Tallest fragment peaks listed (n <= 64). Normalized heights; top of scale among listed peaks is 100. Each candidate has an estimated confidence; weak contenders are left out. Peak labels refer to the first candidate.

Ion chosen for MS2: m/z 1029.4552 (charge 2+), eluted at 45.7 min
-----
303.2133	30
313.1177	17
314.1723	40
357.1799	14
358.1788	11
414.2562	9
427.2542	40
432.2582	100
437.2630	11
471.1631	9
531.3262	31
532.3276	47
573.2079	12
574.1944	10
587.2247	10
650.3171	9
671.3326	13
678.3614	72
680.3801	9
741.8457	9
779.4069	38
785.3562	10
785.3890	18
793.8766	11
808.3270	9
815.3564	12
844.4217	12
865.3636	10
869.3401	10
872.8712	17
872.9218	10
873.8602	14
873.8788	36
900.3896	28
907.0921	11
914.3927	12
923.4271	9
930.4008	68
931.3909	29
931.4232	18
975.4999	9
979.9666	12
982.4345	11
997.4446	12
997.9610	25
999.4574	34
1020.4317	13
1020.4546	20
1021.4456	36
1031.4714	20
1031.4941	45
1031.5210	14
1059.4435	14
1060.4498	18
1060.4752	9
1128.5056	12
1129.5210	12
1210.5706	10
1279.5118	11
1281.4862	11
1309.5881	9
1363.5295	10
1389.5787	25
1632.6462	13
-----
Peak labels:
* 303.2133 = y2
* 314.1723 = b3
* 427.2542 = b4
* 432.2582 = y3
* 531.3262 = y4
* 678.3614 = y5
* 779.4069 = y6
* 785.3562 = b7
* 872.8712 = y14^2+
* 900.3896 = b8
* 930.4008 = y7
* 982.4345 = b9-NH3
* 999.4574 = b9
* 1020.4546 = parent-H2O^2+
* 1059.4435 = y8
* 1060.4498 = y8 M+1
* 1128.5056 = b10
* 1279.5118 = b11
* 1363.5295 = b12-NH3
Top hit: DVVIQDDDVEC[Trioxidation]TM[Oxidation]VEKR - 0.90
Modified residues: trioxidation on C11 and oxidation on M13 | Formula: C81H136N22O36S2 | Matched intensity: 47% | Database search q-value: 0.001 | Order not shown by the fragments: D1-V3, Q5-D7, K16-R17

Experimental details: Taxon: Homo sapiens. The sample: material: cerebral cortex; clinical group: chronic traumatic encephalopathy; extract: sarkosyl-insoluble fraction. Proteins were subjected to digestion with trypsin. Measured on timsTOF Pro.